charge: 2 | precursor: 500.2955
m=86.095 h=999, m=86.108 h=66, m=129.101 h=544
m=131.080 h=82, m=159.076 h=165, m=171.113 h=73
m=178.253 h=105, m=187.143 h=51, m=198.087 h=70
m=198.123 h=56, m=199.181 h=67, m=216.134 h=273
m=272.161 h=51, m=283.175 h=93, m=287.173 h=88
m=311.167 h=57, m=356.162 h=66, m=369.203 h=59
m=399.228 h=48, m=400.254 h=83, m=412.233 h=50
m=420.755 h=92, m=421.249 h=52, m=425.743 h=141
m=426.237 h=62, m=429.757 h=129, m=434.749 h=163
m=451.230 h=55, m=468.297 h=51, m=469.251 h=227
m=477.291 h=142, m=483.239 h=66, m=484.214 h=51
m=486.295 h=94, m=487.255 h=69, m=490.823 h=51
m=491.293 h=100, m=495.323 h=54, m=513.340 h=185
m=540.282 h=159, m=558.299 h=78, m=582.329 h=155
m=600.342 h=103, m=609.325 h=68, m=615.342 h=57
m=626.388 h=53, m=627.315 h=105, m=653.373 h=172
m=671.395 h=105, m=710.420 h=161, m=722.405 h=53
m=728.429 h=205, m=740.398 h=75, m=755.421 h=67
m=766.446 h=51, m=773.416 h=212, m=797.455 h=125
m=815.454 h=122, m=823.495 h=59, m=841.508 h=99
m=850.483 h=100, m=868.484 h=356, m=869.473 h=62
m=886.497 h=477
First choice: LIKSASPGNI (75%)
Measured neutral mass: 998.576 Da
Explained peaks:
  487.26 y5
  558.30 y6 +A
  773.42 y8 +KS
  886.50 y9 +I
  513.34 b5
  868.48 b9
  434.75 b9²⁺
  540.28 y6-H2O
  627.32 y7-H2O
  869.47 y9-NH3
  495.32 b5-H2O
  850.48 b9-H2O
  425.74 b9-H2O²⁺
  426.24 b9-NH3²⁺
  199.18 a2
  491.29 prec-H2O²⁺
  131.08 int SA-CO
  159.08 int SA
  198.12 int KS-H2O
  216.13 int KS
  287.17 int KSA
  400.25 int IKSA
  86.10 imm(L/I)

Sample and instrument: Recorded for this sample: organism: Saccharomyces cerevisiae. The proteins had been digested by trypsin. For these spectra the fragmentation method was HCD.